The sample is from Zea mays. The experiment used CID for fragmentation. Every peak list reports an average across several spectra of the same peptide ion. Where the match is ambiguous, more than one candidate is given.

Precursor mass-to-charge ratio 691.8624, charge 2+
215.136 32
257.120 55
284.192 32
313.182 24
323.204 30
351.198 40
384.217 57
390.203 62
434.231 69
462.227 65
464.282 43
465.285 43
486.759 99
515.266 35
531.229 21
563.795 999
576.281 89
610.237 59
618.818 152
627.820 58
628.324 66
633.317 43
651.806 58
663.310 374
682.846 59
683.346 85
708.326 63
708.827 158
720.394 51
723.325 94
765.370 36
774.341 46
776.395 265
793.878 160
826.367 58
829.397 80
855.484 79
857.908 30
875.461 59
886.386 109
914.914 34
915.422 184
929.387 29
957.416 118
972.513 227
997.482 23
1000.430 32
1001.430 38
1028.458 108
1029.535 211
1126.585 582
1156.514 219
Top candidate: GAQPGPVLSWSQR (very high)
Modified residues: none; Monoisotopic mass: 1381.7102 Da; Share of listed intensity explained: 62%; Cleavages seen: 9 of 12; Stretches of unproven order: G1-A2, S11-R13
Assignments: b3 257.120 | internal-PGPV 351.198 | y3 390.203 | internal-PGPVL 464.282 | y8^2 486.759 | y9^2 515.266 | y10^2 563.795 | y4 576.281 | y11-H2O^2 618.818 | y11^2 627.820 | y11^2+i 628.324 | y5 663.310 | p-H2O^2 682.846 | p-NH3^2 683.346 | b8 720.394 | y6 776.395 | y7 875.461 | y8 972.513 | y9 1029.535 | y10 1126.585